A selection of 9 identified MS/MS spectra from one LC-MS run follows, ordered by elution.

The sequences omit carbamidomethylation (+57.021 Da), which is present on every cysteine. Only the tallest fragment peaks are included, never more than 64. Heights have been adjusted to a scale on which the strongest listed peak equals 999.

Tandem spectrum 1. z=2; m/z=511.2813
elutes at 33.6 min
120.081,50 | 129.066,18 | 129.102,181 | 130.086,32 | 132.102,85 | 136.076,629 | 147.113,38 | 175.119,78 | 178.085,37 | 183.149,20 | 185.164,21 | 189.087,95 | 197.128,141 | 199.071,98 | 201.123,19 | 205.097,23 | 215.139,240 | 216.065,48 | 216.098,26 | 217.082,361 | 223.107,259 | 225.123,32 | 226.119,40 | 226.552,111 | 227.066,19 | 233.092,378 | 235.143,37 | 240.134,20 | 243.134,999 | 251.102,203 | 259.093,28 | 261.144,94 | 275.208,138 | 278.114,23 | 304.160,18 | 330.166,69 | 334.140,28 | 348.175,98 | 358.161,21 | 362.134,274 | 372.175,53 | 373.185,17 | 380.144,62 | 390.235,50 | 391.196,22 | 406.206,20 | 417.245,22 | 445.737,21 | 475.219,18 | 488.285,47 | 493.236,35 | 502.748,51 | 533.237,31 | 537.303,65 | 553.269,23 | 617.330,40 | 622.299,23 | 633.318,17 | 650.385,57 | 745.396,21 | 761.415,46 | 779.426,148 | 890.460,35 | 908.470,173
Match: IEELFDKK (secure)
Theoretical neutral mass: 1020.5492 Da
Bonds covered: 7 of 7
Marked peaks:
120.081,50 (immonium F) | 129.066,18 (unassigned) | 129.102,181 (y1-H2O) | 130.086,32 (y1-NH3) | 132.102,85 (unassigned) | 136.076,629 (unassigned) | 147.113,38 (y1) | 175.119,78 (unassigned) | 178.085,37 (unassigned) | 183.149,20 (unassigned) | 185.164,21 (unassigned) | 189.087,95 (unassigned) | 197.128,141 (unassigned) | 199.071,98 (unassigned) | 201.123,19 (unassigned) | 205.097,23 (unassigned) | 215.139,240 (a2) | 216.065,48 (unassigned) | 216.098,26 (unassigned) | 217.082,361 (unassigned) | 223.107,259 (unassigned) | 225.123,32 (b2-H2O) | 226.119,40 (unassigned) | 226.552,111 (unassigned) | 227.066,19 (unassigned) | 233.092,378 (unassigned) | 235.143,37 (unassigned) | 240.134,20 (unassigned) | 243.134,999 (b2) | 251.102,203 (unassigned) | 259.093,28 (unassigned) | 261.144,94 (unassigned) | 275.208,138 (y2) | 278.114,23 (unassigned) | 304.160,18 (unassigned) | 330.166,69 (unassigned) | 334.140,28 (unassigned) | 348.175,98 (unassigned) | 358.161,21 (unassigned) | 362.134,274 (unassigned) | 372.175,53 (b3) | 373.185,17 (unassigned) | 380.144,62 (unassigned) | 390.235,50 (y3) | 391.196,22 (int. FDK) | 406.206,20 (unassigned) | 417.245,22 (unassigned) | 445.737,21 (y7-H2O 2+) | 475.219,18 (unassigned) | 488.285,47 (unassigned) | 493.236,35 (unassigned) | 502.748,51 (unassigned) | 533.237,31 (unassigned) | 537.303,65 (y4) | 553.269,23 (unassigned) | 617.330,40 (unassigned) | 622.299,23 (unassigned) | 633.318,17 (unassigned) | 650.385,57 (y5) | 745.396,21 (unassigned) | 761.415,46 (y6-H2O) | 779.426,148 (y6) | 890.460,35 (y7-H2O) | 908.470,173 (y7)

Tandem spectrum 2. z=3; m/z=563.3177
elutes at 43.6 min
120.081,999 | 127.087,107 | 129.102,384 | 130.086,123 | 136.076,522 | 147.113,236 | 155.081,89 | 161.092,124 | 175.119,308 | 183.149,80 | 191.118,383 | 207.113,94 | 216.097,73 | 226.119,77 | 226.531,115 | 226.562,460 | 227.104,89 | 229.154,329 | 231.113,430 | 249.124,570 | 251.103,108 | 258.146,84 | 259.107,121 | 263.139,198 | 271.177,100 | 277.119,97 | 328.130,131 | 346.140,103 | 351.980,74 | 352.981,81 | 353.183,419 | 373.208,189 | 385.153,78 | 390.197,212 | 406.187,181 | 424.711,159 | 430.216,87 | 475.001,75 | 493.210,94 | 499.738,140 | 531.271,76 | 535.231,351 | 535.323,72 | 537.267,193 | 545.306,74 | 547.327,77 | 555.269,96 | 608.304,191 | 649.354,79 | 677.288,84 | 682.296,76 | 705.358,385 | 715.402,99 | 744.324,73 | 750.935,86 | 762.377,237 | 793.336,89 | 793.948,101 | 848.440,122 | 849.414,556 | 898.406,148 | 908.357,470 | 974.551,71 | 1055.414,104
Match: TSAIRIPAYVKDPEK (probable)
Theoretical neutral mass: 1686.9305 Da
Bonds covered: 4 of 14
Marked peaks:
120.081,999 (unassigned) | 127.087,107 (unassigned) | 129.102,384 (y1-H2O) | 130.086,123 (y1-NH3) | 136.076,522 (immonium Y) | 147.113,236 (y1) | 155.081,89 (unassigned) | 161.092,124 (a2) | 175.119,308 (unassigned) | 183.149,80 (unassigned) | 191.118,383 (unassigned) | 207.113,94 (unassigned) | 216.097,73 (unassigned) | 226.119,77 (unassigned) | 226.531,115 (unassigned) | 226.562,460 (unassigned) | 227.104,89 (unassigned) | 229.154,329 (unassigned) | 231.113,430 (unassigned) | 249.124,570 (unassigned) | 251.103,108 (unassigned) | 258.146,84 (y2-H2O) | 259.107,121 (unassigned) | 263.139,198 (unassigned) | 271.177,100 (unassigned) | 277.119,97 (unassigned) | 328.130,131 (unassigned) | 346.140,103 (unassigned) | 351.980,74 (unassigned) | 352.981,81 (unassigned) | 353.183,419 (unassigned) | 373.208,189 (b4) | 385.153,78 (unassigned) | 390.197,212 (unassigned) | 406.187,181 (unassigned) | 424.711,159 (unassigned) | 430.216,87 (unassigned) | 475.001,75 (unassigned) | 493.210,94 (unassigned) | 499.738,140 (unassigned) | 531.271,76 (unassigned) | 535.231,351 (unassigned) | 535.323,72 (unassigned) | 537.267,193 (unassigned) | 545.306,74 (unassigned) | 547.327,77 (unassigned) | 555.269,96 (unassigned) | 608.304,191 (unassigned) | 649.354,79 (b12-H2O 2+) | 677.288,84 (unassigned) | 682.296,76 (unassigned) | 705.358,385 (unassigned) | 715.402,99 (y6) | 744.324,73 (unassigned) | 750.935,86 (unassigned) | 762.377,237 (unassigned) | 793.336,89 (unassigned) | 793.948,101 (y14 2+) | 848.440,122 (unassigned) | 849.414,556 (unassigned) | 898.406,148 (unassigned) | 908.357,470 (unassigned) | 974.551,71 (unassigned) | 1055.414,104 (unassigned)

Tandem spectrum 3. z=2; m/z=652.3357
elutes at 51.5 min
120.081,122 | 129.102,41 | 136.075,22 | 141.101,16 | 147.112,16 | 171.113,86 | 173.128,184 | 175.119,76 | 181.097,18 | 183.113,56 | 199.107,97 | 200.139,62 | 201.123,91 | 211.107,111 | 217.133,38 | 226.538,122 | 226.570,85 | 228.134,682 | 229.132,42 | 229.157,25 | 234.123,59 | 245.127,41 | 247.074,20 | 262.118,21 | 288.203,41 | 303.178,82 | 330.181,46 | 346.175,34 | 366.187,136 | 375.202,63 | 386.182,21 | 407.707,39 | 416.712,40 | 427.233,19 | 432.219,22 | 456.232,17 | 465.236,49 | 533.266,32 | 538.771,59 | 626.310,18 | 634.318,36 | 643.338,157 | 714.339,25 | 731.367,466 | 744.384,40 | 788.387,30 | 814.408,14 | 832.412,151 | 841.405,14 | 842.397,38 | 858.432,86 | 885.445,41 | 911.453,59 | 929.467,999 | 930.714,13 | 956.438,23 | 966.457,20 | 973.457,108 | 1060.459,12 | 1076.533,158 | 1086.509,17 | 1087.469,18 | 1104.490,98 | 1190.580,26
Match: INFPTPTTEQR (secure)
Theoretical neutral mass: 1302.6568 Da
Bonds covered: 10 of 10
Marked peaks:
120.081,122 (immonium F) | 129.102,41 (unassigned) | 136.075,22 (unassigned) | 141.101,16 (unassigned) | 147.112,16 (unassigned) | 171.113,86 (int. PT-CO) | 173.128,184 (unassigned) | 175.119,76 (y1) | 181.097,18 (int. PT-H2O) | 183.113,56 (unassigned) | 199.107,97 (int. PT) | 200.139,62 (a2) | 201.123,91 (unassigned) | 211.107,111 (b2-NH3) | 217.133,38 (int. FP-CO) | 226.538,122 (unassigned) | 226.570,85 (unassigned) | 228.134,682 (b2) | 229.132,42 (unassigned) | 229.157,25 (unassigned) | 234.123,59 (int. NF-CO) | 245.127,41 (int. FP) | 247.074,20 (unassigned) | 262.118,21 (int. NF) | 288.203,41 (unassigned) | 303.178,82 (y2) | 330.181,46 (unassigned) | 346.175,34 (int. FPT) | 366.187,136 (y6 2+) | 375.202,63 (b3) | 386.182,21 (unassigned) | 407.707,39 (y7-H2O 2+) | 416.712,40 (y7 2+) | 427.233,19 (unassigned) | 432.219,22 (y3) | 456.232,17 (y8-H2O 2+) | 465.236,49 (y8 2+) | 533.266,32 (y4) | 538.771,59 (y9 2+) | 626.310,18 (unassigned) | 634.318,36 (y5) | 643.338,157 (unassigned) | 714.339,25 (y6-NH3) | 731.367,466 (y6) | 744.384,40 (unassigned) | 788.387,30 (unassigned) | 814.408,14 (y7-H2O) | 832.412,151 (y7) | 841.405,14 (unassigned) | 842.397,38 (unassigned) | 858.432,86 (unassigned) | 885.445,41 (unassigned) | 911.453,59 (y8-H2O) | 929.467,999 (y8) | 930.714,13 (unassigned) | 956.438,23 (unassigned) | 966.457,20 (unassigned) | 973.457,108 (unassigned) | 1060.459,12 (unassigned) | 1076.533,158 (y9) | 1086.509,17 (unassigned) | 1087.469,18 (unassigned) | 1104.490,98 (unassigned) | 1190.580,26 (y10)

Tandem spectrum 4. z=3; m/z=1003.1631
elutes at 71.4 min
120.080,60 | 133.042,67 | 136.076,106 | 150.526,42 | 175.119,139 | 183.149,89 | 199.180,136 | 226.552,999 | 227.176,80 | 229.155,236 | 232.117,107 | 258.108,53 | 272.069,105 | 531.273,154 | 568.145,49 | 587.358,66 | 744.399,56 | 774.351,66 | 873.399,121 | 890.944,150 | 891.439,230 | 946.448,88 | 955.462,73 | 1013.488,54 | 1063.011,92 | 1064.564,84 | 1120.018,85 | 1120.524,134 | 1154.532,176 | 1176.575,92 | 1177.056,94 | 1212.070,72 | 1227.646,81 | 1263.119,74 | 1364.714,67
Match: LIEQTAIDVDEPGFDHYSGYGLVNAKR (probable)
Theoretical neutral mass: 3006.4723 Da
Bonds covered: 12 of 26
Marked peaks:
120.080,60 (immonium F) | 133.042,67 (unassigned) | 136.076,106 (immonium Y) | 150.526,42 (unassigned) | 175.119,139 (y1) | 183.149,89 (unassigned) | 199.180,136 (a2) | 226.552,999 (unassigned) | 227.176,80 (b2) | 229.155,236 (unassigned) | 232.117,107 (unassigned) | 258.108,53 (unassigned) | 272.069,105 (unassigned) | 531.273,154 (unassigned) | 568.145,49 (unassigned) | 587.358,66 (y5) | 744.399,56 (unassigned) | 774.351,66 (unassigned) | 873.399,121 (unassigned) | 890.944,150 (y16 2+) | 891.439,230 (y16 2+ iso1) | 946.448,88 (y17-H2O 2+) | 955.462,73 (y17 2+) | 1013.488,54 (unassigned) | 1063.011,92 (unassigned) | 1064.564,84 (y10) | 1120.018,85 (y20 2+) | 1120.524,134 (y20 2+ iso1) | 1154.532,176 (b21 2+) | 1176.575,92 (y21 2+) | 1177.056,94 (unassigned) | 1212.070,72 (y22 2+) | 1227.646,81 (y11) | 1263.119,74 (unassigned) | 1364.714,67 (y12)

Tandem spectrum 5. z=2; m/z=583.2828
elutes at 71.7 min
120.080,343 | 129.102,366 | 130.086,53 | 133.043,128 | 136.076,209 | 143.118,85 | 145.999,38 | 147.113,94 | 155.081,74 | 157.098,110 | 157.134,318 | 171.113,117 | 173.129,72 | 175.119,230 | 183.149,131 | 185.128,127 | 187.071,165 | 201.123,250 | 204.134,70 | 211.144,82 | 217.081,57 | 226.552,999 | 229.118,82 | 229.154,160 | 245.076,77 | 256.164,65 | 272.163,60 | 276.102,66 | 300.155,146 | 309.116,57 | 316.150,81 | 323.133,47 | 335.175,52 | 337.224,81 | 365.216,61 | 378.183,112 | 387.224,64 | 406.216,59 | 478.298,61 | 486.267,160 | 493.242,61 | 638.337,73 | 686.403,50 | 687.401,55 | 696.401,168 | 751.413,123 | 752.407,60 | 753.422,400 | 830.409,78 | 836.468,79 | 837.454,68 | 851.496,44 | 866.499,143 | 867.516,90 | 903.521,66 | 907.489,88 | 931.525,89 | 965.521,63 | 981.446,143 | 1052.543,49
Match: ALDEMLSAMGK (secure)
Theoretical neutral mass: 1164.5519 Da
Bonds covered: 7 of 10
Marked peaks:
120.080,343 (unassigned) | 129.102,366 (y1-H2O) | 130.086,53 (y1-NH3) | 133.043,128 (unassigned) | 136.076,209 (unassigned) | 143.118,85 (unassigned) | 145.999,38 (unassigned) | 147.113,94 (y1) | 155.081,74 (unassigned) | 157.098,110 (unassigned) | 157.134,318 (a2) | 171.113,117 (unassigned) | 173.129,72 (unassigned) | 175.119,230 (unassigned) | 183.149,131 (unassigned) | 185.128,127 (b2) | 187.071,165 (unassigned) | 201.123,250 (unassigned) | 204.134,70 (y2) | 211.144,82 (unassigned) | 217.081,57 (unassigned) | 226.552,999 (unassigned) | 229.118,82 (unassigned) | 229.154,160 (unassigned) | 245.076,77 (unassigned) | 256.164,65 (unassigned) | 272.163,60 (a3) | 276.102,66 (unassigned) | 300.155,146 (b3) | 309.116,57 (unassigned) | 316.150,81 (unassigned) | 323.133,47 (unassigned) | 335.175,52 (y3) | 337.224,81 (unassigned) | 365.216,61 (unassigned) | 378.183,112 (unassigned) | 387.224,64 (unassigned) | 406.216,59 (y4) | 478.298,61 (unassigned) | 486.267,160 (unassigned) | 493.242,61 (y5) | 638.337,73 (unassigned) | 686.403,50 (unassigned) | 687.401,55 (unassigned) | 696.401,168 (unassigned) | 751.413,123 (unassigned) | 752.407,60 (unassigned) | 753.422,400 (unassigned) | 830.409,78 (unassigned) | 836.468,79 (unassigned) | 837.454,68 (unassigned) | 851.496,44 (unassigned) | 866.499,143 (unassigned) | 867.516,90 (unassigned) | 903.521,66 (unassigned) | 907.489,88 (unassigned) | 931.525,89 (unassigned) | 965.521,63 (unassigned) | 981.446,143 (y9) | 1052.543,49 (unassigned)

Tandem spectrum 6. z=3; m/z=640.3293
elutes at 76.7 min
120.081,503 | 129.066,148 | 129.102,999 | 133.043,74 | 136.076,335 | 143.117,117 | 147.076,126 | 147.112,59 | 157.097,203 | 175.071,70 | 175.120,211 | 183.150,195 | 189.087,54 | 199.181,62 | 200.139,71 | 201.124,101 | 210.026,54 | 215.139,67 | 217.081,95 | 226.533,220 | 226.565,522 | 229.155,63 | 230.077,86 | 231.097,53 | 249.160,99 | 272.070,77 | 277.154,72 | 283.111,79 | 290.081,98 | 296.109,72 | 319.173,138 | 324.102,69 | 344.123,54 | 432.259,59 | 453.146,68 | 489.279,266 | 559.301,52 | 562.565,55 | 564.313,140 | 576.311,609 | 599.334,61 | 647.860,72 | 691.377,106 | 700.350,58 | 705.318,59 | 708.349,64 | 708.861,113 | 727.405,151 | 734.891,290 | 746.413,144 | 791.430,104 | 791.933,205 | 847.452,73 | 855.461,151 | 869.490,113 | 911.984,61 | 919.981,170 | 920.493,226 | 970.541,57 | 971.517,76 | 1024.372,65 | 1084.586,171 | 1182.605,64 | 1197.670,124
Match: GVECYIINTGFYLNKK (probable)
Theoretical neutral mass: 1917.9659 Da
Bonds covered: 6 of 15
Marked peaks:
120.081,503 (immonium F) | 129.066,148 (unassigned) | 129.102,999 (a2) | 133.043,74 (immonium C(cam)) | 136.076,335 (immonium Y) | 143.117,117 (unassigned) | 147.076,126 (unassigned) | 147.112,59 (y1) | 157.097,203 (b2) | 175.071,70 (unassigned) | 175.120,211 (unassigned) | 183.150,195 (unassigned) | 189.087,54 (unassigned) | 199.181,62 (unassigned) | 200.139,71 (unassigned) | 201.124,101 (unassigned) | 210.026,54 (unassigned) | 215.139,67 (unassigned) | 217.081,95 (unassigned) | 226.533,220 (unassigned) | 226.565,522 (unassigned) | 229.155,63 (unassigned) | 230.077,86 (unassigned) | 231.097,53 (unassigned) | 249.160,99 (unassigned) | 272.070,77 (unassigned) | 277.154,72 (unassigned) | 283.111,79 (unassigned) | 290.081,98 (unassigned) | 296.109,72 (unassigned) | 319.173,138 (unassigned) | 324.102,69 (unassigned) | 344.123,54 (unassigned) | 432.259,59 (unassigned) | 453.146,68 (int. ECY) | 489.279,266 (unassigned) | 559.301,52 (unassigned) | 562.565,55 (unassigned) | 564.313,140 (unassigned) | 576.311,609 (unassigned) | 599.334,61 (y10 2+) | 647.860,72 (unassigned) | 691.377,106 (unassigned) | 700.350,58 (unassigned) | 705.318,59 (unassigned) | 708.349,64 (unassigned) | 708.861,113 (unassigned) | 727.405,151 (unassigned) | 734.891,290 (unassigned) | 746.413,144 (unassigned) | 791.430,104 (unassigned) | 791.933,205 (unassigned) | 847.452,73 (unassigned) | 855.461,151 (unassigned) | 869.490,113 (y7) | 911.984,61 (unassigned) | 919.981,170 (unassigned) | 920.493,226 (unassigned) | 970.541,57 (y8) | 971.517,76 (unassigned) | 1024.372,65 (unassigned) | 1084.586,171 (y9) | 1182.605,64 (unassigned) | 1197.670,124 (y10)

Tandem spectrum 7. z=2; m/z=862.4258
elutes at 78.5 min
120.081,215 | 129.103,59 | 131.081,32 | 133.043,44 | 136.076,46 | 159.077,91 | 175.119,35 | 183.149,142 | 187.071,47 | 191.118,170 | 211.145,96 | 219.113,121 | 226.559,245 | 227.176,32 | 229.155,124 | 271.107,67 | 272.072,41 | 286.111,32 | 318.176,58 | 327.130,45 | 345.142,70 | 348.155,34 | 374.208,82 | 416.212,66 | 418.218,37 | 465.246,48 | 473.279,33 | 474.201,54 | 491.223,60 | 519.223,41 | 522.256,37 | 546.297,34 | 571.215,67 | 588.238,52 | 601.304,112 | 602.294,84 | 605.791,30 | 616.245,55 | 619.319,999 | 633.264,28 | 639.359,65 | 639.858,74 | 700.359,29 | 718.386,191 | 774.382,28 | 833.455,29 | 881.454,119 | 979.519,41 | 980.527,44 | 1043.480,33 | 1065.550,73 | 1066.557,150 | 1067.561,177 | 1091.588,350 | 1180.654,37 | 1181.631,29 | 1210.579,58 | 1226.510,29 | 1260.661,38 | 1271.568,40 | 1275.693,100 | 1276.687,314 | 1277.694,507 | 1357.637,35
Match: AFENGNPLYVPGFGNK (secure)
Theoretical neutral mass: 1722.8366 Da
Bonds covered: 9 of 15
Marked peaks:
120.081,215 (immonium F) | 129.103,59 (y1-H2O) | 131.081,32 (unassigned) | 133.043,44 (unassigned) | 136.076,46 (immonium Y) | 159.077,91 (unassigned) | 175.119,35 (unassigned) | 183.149,142 (int. PL-CO) | 187.071,47 (unassigned) | 191.118,170 (a2) | 211.145,96 (int. PL) | 219.113,121 (b2) | 226.559,245 (unassigned) | 227.176,32 (unassigned) | 229.155,124 (unassigned) | 271.107,67 (unassigned) | 272.072,41 (unassigned) | 286.111,32 (unassigned) | 318.176,58 (y3) | 327.130,45 (unassigned) | 345.142,70 (unassigned) | 348.155,34 (b3) | 374.208,82 (int. PLY) | 416.212,66 (unassigned) | 418.218,37 (unassigned) | 465.246,48 (y4) | 473.279,33 (int. PLYV) | 474.201,54 (unassigned) | 491.223,60 (a5) | 519.223,41 (b5) | 522.256,37 (unassigned) | 546.297,34 (y10 2+) | 571.215,67 (unassigned) | 588.238,52 (unassigned) | 601.304,112 (unassigned) | 602.294,84 (y6-NH3) | 605.791,30 (unassigned) | 616.245,55 (unassigned) | 619.319,999 (y6) | 633.264,28 (b6) | 639.359,65 (unassigned) | 639.858,74 (unassigned) | 700.359,29 (unassigned) | 718.386,191 (y7) | 774.382,28 (unassigned) | 833.455,29 (unassigned) | 881.454,119 (y8) | 979.519,41 (unassigned) | 980.527,44 (unassigned) | 1043.480,33 (unassigned) | 1065.550,73 (unassigned) | 1066.557,150 (unassigned) | 1067.561,177 (unassigned) | 1091.588,350 (y10) | 1180.654,37 (unassigned) | 1181.631,29 (unassigned) | 1210.579,58 (unassigned) | 1226.510,29 (unassigned) | 1260.661,38 (unassigned) | 1271.568,40 (unassigned) | 1275.693,100 (unassigned) | 1276.687,314 (unassigned) | 1277.694,507 (unassigned) | 1357.637,35 (unassigned)

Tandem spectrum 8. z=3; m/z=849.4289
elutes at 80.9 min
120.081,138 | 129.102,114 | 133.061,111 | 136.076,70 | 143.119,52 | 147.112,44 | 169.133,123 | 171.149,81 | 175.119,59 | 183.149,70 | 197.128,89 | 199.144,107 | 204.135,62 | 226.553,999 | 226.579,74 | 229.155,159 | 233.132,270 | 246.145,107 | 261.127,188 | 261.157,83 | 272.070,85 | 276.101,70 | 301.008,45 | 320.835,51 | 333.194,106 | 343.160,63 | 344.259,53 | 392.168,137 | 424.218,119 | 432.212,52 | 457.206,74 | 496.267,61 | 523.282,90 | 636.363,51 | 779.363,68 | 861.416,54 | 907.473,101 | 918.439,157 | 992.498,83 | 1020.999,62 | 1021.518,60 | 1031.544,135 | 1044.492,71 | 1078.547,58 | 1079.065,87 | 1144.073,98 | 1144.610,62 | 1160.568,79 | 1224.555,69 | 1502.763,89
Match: M[+15.9949]LMNNLDPEVARDPANLIVYGGK (probable)
Theoretical neutral mass: 2545.2669 Da
Bonds covered: 9 of 22
Marked peaks:
120.081,138 (unassigned) | 129.102,114 (y1-H2O) | 133.061,111 (unassigned) | 136.076,70 (immonium Y) | 143.119,52 (unassigned) | 147.112,44 (y1) | 169.133,123 (unassigned) | 171.149,81 (unassigned) | 175.119,59 (unassigned) | 183.149,70 (unassigned) | 197.128,89 (b2-CH4SO) | 199.144,107 (unassigned) | 204.135,62 (y2) | 226.553,999 (unassigned) | 226.579,74 (unassigned) | 229.155,159 (unassigned) | 233.132,270 (a2) | 246.145,107 (unassigned) | 261.127,188 (b2) | 261.157,83 (y3) | 272.070,85 (unassigned) | 276.101,70 (unassigned) | 301.008,45 (unassigned) | 320.835,51 (unassigned) | 333.194,106 (unassigned) | 343.160,63 (int. NLD) | 344.259,53 (unassigned) | 392.168,137 (b3) | 424.218,119 (y4) | 432.212,52 (unassigned) | 457.206,74 (int. NNLD) | 496.267,61 (unassigned) | 523.282,90 (y5) | 636.363,51 (y6) | 779.363,68 (unassigned) | 861.416,54 (unassigned) | 907.473,101 (y17 2+) | 918.439,157 (unassigned) | 992.498,83 (unassigned) | 1020.999,62 (unassigned) | 1021.518,60 (unassigned) | 1031.544,135 (unassigned) | 1044.492,71 (unassigned) | 1078.547,58 (unassigned) | 1079.065,87 (unassigned) | 1144.073,98 (unassigned) | 1144.610,62 (unassigned) | 1160.568,79 (unassigned) | 1224.555,69 (unassigned) | 1502.763,89 (unassigned)

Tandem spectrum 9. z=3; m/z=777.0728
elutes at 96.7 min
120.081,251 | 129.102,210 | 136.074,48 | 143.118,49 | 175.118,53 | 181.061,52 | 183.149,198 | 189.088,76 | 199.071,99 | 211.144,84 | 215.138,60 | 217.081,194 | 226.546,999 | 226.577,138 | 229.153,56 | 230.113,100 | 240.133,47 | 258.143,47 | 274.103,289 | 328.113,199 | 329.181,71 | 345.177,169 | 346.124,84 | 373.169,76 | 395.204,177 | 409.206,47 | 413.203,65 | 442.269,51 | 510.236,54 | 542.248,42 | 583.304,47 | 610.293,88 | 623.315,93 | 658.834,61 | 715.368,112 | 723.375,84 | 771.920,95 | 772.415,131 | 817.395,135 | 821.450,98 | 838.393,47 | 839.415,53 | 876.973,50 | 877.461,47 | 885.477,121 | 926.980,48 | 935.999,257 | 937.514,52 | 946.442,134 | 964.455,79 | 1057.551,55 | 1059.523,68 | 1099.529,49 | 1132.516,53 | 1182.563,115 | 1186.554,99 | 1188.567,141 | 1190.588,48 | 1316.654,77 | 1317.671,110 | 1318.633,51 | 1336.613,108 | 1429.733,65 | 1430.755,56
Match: ESEITQVILKELEGHIDGYR (secure)
Theoretical neutral mass: 2328.1961 Da
Bonds covered: 16 of 19
Marked peaks:
120.081,251 (unassigned) | 129.102,210 (unassigned) | 136.074,48 (immonium Y) | 143.118,49 (unassigned) | 175.118,53 (y1) | 181.061,52 (unassigned) | 183.149,198 (unassigned) | 189.088,76 (a2) | 199.071,99 (b2-H2O) | 211.144,84 (unassigned) | 215.138,60 (unassigned) | 217.081,194 (b2) | 226.546,999 (unassigned) | 226.577,138 (unassigned) | 229.153,56 (unassigned) | 230.113,100 (unassigned) | 240.133,47 (unassigned) | 258.143,47 (unassigned) | 274.103,289 (unassigned) | 328.113,199 (b3-H2O) | 329.181,71 (int. TQV) | 345.177,169 (unassigned) | 346.124,84 (b3) | 373.169,76 (unassigned) | 395.204,177 (y3) | 409.206,47 (y7 2+) | 413.203,65 (unassigned) | 442.269,51 (int. ITQV) | 510.236,54 (y4) | 542.248,42 (b5-H2O) | 583.304,47 (unassigned) | 610.293,88 (unassigned) | 623.315,93 (y5) | 658.834,61 (y11 2+) | 715.368,112 (y12 2+) | 723.375,84 (unassigned) | 771.920,95 (y13 2+) | 772.415,131 (unassigned) | 817.395,135 (y7) | 821.450,98 (y14 2+) | 838.393,47 (unassigned) | 839.415,53 (unassigned) | 876.973,50 (y15-NH3 2+) | 877.461,47 (unassigned) | 885.477,121 (y15 2+) | 926.980,48 (unassigned) | 935.999,257 (y16 2+) | 937.514,52 (unassigned) | 946.442,134 (y8) | 964.455,79 (unassigned) | 1057.551,55 (unassigned) | 1059.523,68 (y9) | 1099.529,49 (unassigned) | 1132.516,53 (unassigned) | 1182.563,115 (unassigned) | 1186.554,99 (unassigned) | 1188.567,141 (y10) | 1190.588,48 (unassigned) | 1316.654,77 (y11) | 1317.671,110 (unassigned) | 1318.633,51 (unassigned) | 1336.613,108 (unassigned) | 1429.733,65 (y12) | 1430.755,56 (unassigned)

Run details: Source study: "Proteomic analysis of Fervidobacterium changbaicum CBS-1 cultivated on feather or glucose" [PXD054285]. The sample derives from Fervidobacterium changbaicum. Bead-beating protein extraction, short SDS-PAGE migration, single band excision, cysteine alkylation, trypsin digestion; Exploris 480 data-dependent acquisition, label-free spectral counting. Sample details: strain: CBS-1; genome: CP026721. Proteolysis was carried out with trypsin. Acquisition was done on Orbitrap Exploris 480.